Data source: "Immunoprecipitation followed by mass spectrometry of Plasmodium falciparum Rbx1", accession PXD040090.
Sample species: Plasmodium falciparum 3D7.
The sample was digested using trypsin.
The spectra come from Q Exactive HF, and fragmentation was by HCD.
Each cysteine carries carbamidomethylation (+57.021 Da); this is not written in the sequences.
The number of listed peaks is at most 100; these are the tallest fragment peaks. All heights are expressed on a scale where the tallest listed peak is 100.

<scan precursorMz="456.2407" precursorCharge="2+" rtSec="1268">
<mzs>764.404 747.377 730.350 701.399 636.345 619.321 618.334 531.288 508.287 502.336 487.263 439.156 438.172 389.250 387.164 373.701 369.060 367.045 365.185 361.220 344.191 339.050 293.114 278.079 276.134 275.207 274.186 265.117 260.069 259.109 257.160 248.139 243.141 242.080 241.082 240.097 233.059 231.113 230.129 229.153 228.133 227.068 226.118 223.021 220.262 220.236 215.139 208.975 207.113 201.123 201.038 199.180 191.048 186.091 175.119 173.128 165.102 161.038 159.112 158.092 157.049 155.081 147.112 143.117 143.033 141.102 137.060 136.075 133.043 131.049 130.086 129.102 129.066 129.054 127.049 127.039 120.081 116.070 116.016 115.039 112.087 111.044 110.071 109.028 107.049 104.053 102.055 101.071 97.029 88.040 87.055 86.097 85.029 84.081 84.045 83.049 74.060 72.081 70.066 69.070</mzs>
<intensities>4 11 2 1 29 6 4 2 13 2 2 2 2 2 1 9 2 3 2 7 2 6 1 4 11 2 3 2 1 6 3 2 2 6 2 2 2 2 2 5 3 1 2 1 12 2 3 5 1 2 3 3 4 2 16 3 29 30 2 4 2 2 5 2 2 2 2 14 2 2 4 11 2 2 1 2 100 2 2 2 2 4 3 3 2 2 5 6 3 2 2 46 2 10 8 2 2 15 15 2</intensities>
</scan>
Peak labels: imm. V (72.081), imm. Q-NH3 (84.045), imm. Q (101.071), imm. R-NH3 (112.087), imm. F (120.081), y1-NH3 (158.092), y1 (175.119), a2 (248.139), y2-NH3 (257.160), b2-NH3 (259.109), y2 (274.186), b2 (276.134), y3-NH3 (344.191), y3 (361.220), y6-H2O²⁺ (373.701), b3-NH3 (387.164), y4 (508.287), y5-H2O (618.334), y5-NH3 (619.321), y5 (636.345), y6-NH3 (747.377), y6 (764.404)
Leading candidate: FQQFSVR, probability 99%
Chemical formula: C42H62N12O11 | Precursor error: +0.8 ppm | Measured neutral mass: 910.467 Da | Stretches of unproven order: none